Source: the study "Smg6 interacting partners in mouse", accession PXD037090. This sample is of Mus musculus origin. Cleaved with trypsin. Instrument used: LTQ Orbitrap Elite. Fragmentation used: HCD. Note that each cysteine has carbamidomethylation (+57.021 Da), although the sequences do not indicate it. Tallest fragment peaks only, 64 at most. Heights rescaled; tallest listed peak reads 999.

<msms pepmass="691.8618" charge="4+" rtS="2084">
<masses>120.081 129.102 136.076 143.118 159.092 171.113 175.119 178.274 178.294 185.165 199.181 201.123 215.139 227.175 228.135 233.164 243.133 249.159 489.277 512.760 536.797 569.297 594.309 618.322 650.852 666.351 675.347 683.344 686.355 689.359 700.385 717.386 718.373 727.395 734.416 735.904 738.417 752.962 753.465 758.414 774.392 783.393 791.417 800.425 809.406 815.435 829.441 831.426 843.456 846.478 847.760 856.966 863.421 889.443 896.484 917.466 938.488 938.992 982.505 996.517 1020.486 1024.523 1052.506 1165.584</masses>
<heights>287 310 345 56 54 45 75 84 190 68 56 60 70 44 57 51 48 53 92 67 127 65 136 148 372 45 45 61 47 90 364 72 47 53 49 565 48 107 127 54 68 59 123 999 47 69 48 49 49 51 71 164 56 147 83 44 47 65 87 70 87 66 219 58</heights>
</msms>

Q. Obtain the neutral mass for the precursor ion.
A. With 1.00728 as the proton mass, (m/z − 1.00728) × 4 = 2763.418 Da.

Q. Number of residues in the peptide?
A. The peptide has 24 residues.

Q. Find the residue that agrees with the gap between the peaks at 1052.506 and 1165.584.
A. The peaks are 113.078 apart, matching leucine or isoleucine (L/I) with residue mass 113.084.

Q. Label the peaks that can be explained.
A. F immonium = 120.08; Y immonium = 136.08; internal AV-CO = 143.12; internal AV = 171.11; y1 = 175.12; internal IS = 201.12; internal IE-CO = 215.14; internal NL = 228.14; internal IE = 243.13; y4 = 489.28; y9++ = 536.80; y10++ = 594.31; b5 = 618.32; y11++ = 650.85; b12++ = 683.34; y6 = 689.36; y12++ = 700.39; b6 = 717.39; y13-NH3++ = 727.40; y13++ = 735.90; y14-H2O++ = 791.42; y14++ = 800.43; y15++ = 856.97; b8 = 889.44; y16++ = 938.49; y16++ iso1 = 938.99; y18++ = 1024.52; b9 = 1052.51; b10 = 1165.58

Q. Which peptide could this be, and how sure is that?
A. LKDFNVGDYIEAVLDRNLAENISR, probability 98%

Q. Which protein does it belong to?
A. Glycogen phosphorylase, brain form (Pygb, Q8CI94), residues 255 to 278.